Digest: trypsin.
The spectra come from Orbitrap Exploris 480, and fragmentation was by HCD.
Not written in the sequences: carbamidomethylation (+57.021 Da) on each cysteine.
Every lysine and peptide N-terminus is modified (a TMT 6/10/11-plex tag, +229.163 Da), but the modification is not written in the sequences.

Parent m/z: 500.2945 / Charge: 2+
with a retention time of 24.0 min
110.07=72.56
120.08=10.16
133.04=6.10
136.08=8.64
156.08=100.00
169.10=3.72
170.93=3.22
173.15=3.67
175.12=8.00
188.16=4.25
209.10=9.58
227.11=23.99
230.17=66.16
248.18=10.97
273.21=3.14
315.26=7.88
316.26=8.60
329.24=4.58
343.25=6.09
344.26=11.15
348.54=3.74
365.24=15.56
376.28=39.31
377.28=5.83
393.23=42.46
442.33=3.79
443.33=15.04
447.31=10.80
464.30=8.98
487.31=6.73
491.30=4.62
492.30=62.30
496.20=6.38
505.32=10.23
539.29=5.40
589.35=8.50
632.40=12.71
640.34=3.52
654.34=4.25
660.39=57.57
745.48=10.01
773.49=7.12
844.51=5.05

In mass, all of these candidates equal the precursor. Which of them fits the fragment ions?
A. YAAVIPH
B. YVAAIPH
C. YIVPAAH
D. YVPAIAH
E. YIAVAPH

D = YVPAIAH.

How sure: very strong, 98%
Identified fragments:
mz,ion
156.08,y1
227.11,y2
393.23,b1
492.30,b2
589.35,b3
660.39,b4
844.51,b6
209.10,y2-H2O
365.24,a1
464.30,a2
632.40,a4
169.10,internal PA
110.07,imm(H)
136.08,imm(Y)
230.17,intact tag